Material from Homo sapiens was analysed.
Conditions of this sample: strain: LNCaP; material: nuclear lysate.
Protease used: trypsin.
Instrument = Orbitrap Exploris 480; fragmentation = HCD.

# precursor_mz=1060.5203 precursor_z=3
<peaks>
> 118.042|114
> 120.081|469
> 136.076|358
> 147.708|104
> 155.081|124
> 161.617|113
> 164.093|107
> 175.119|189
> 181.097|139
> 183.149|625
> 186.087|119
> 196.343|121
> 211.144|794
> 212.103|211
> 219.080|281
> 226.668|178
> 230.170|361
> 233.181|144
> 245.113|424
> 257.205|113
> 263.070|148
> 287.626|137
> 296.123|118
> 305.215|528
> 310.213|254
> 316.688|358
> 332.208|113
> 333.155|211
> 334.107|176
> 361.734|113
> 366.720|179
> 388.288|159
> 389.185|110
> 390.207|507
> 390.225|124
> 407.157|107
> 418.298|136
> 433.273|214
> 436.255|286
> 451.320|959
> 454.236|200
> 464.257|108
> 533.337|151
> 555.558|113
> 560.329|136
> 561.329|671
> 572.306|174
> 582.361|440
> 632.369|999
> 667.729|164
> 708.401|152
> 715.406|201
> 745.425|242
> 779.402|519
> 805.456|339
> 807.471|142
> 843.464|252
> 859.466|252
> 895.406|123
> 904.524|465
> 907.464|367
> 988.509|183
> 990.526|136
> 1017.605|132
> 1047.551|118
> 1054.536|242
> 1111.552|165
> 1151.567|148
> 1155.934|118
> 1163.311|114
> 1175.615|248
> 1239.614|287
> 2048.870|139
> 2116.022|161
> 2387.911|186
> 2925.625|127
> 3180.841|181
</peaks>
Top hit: [TMTpro]-GAQAM[Oxidation]QFGQPLVFDM[Oxidation]AYENYMK[TMTpro] - high
Modifications: a TMTpro tag on the N-terminus, oxidation on M5, oxidation on M15 and a TMTpro tag on K22; Molecular formula: C130[13C]14H217N29[15N]4O41S3; Calculated mass: 3178.5423 Da; Precursor mass error: -1.0 ppm; Backbone bonds with an ion: 14 of 21; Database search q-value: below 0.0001; Taxon: Homo sapiens; Observed mass: 3178.539 Da
Labelled peaks: 120.081: immonium F, 136.076: immonium Y, 305.215: tag ion, 310.213: int PLV, 333.155: int QFG, 334.107: int DM[Oxidation]A, 407.157: int YEN, 433.273: b2+, 451.320: y1+, 533.337: a3+, 561.329: b3+, 572.306: int PLVFD, 582.361: y2+, 632.369: b4+, 715.406: b5-CH4SO+, 745.425: y3+, 779.402: b5+, 843.464: b6-CH4SO+, 859.466: y4+, 907.464: b6+, 988.509: y5+, 1047.551: b8-CH4SO+, 1054.536: b7+, 1111.552: b8+, 1151.567: y6+, 1175.615: b9-CH4SO+, 1239.614: b9+